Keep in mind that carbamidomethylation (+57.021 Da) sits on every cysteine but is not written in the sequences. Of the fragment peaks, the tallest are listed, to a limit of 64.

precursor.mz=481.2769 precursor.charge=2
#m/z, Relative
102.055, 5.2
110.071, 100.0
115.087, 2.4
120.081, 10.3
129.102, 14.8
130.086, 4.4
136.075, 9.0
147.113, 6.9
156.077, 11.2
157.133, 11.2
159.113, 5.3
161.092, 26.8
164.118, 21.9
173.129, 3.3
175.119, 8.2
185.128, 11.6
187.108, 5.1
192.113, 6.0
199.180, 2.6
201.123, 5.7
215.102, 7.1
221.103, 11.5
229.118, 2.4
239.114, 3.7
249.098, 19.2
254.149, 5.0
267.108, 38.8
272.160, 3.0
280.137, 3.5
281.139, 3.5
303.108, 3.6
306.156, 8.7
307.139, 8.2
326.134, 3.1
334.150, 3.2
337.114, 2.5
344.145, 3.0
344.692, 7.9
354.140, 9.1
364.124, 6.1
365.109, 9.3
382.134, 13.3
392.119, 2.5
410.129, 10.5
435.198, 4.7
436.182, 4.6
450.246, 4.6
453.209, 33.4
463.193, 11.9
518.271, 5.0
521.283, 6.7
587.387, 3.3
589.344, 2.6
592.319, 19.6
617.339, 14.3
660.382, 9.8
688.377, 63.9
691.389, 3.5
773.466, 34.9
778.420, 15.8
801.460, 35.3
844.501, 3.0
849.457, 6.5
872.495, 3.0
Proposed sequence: RPYTVAIAA
Probability correct: 98%
Chemical formula: C44H72N12O12
Calculated monoisotopic mass: 960.5393 Da
Precursor error: -0.0 ppm
Matched intensity: 30%
From protein: Complement C3 (C3, Q2UVX4)
Residues: 1184-1192
Protein's organism: Bos taurus
Observed mass: 960.539 Da
Matched peaks: 688.377 -> b6, 801.460 -> b7, 773.466 -> a7, 161.092 -> y2, 617.339 -> b5, 660.382 -> a6, 136.075 -> imm(Y), 344.692 -> b6++, 518.271 -> b4, 254.149 -> TVA-H2O internal, 272.160 -> TVA internal, 844.501 -> a8, 872.495 -> b8, 589.344 -> a5

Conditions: Organisms in this study: Homo sapiens and Mycobacterium tuberculosis H37Rv. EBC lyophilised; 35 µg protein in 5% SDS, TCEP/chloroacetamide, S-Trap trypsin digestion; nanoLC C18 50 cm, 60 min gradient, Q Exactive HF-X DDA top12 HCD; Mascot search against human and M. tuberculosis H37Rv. Experimental condition: material: exhaled breath condensate; extract: total protein, trypsin digest. Proteolysis was carried out with trypsin. Data were collected on Q Exactive HF-X.